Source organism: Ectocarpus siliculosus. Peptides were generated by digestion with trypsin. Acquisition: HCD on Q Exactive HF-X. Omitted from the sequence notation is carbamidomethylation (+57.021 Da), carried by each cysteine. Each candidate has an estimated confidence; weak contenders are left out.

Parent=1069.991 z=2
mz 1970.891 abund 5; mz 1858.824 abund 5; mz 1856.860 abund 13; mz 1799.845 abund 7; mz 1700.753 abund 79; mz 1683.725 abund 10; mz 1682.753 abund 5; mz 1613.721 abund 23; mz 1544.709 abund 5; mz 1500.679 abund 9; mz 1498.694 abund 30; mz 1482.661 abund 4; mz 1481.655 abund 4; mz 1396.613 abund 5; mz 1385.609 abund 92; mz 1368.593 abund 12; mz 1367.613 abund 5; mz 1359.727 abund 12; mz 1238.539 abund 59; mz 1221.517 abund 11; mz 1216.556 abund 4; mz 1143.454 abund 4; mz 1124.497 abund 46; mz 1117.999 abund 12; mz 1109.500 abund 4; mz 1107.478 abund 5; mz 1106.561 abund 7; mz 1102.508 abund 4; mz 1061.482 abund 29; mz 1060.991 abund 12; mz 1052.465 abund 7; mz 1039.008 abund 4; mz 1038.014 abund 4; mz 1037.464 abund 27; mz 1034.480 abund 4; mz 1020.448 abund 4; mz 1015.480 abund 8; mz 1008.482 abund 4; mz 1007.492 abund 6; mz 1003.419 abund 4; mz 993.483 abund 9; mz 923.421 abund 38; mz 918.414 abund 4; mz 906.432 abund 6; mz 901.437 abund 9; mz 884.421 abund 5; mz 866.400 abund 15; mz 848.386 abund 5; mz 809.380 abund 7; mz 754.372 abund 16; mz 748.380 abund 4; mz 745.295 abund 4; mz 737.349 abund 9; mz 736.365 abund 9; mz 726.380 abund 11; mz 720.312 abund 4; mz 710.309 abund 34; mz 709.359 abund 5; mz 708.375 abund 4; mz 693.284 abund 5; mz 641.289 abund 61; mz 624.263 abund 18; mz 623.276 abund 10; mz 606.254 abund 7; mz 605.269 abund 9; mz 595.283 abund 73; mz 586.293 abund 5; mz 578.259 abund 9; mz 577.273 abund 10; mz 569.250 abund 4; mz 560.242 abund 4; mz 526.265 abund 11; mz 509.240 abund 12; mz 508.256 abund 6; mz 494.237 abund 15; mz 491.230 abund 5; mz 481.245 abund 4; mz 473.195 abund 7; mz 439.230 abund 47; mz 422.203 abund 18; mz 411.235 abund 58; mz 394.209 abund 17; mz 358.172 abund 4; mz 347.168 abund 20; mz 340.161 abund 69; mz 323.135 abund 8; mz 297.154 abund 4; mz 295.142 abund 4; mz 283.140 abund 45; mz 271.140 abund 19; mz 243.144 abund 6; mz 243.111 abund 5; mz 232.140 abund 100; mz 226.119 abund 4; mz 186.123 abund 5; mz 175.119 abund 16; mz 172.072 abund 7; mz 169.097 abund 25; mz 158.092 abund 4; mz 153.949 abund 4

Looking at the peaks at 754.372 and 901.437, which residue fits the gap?
The two peaks differ by 147.065; this matches phenylalanine (F), residue mass 147.068.

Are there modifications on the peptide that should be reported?
No, none to report.

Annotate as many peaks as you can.
232.140,y2
1385.609,y13
1700.753,y16
595.283,y5
340.161,b4
641.289,b7
1238.539,y12
411.235,a5
439.230,b5
1124.497,y11
283.140,b3
923.421,y9
710.309,y6
1498.694,y14
1061.482,prec-17(2+)
1037.464,y10
169.097,b2
1613.721,y15
347.168,y3
271.140,internal-NGV
624.263,b7-17
422.203,b5-17
175.119,y1
754.372,b8
866.400,y8
494.237,y4
1060.991,prec-18(2+)
1368.593,y13-17
509.240,b6-17
1221.517,y12-17
526.265,b6
726.380,a8
623.276,b7-18
1683.725,y16-17
577.273,y5-18
737.349,b8-17
578.259,y5-17
901.437,b9
736.365,b8-18
1015.480,b10
323.135,b4-17
809.380,y7
172.072,internal-NG
508.256,b6-18
1682.753,y16-18
884.421,b9-17
243.111,internal-ANG
693.284,y6-17
848.386,y8-18
1970.891,y19
1107.478,y11-17
1544.709,b16
1020.448,y10-17
358.172,internal-NGVS
158.092,y1-17
1216.556,b12
1102.508,b11
1482.661,y14-17 isotope
1481.655,y14-17

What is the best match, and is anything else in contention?
PANGVSDIFNSNGGVDTFDGR
Est. probability: 0.99

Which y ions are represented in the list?
y1, y2, y3, y4, y5, y6, y7, y8, y9, y10, y11, y12, y13, y14, y15, y16 and y19.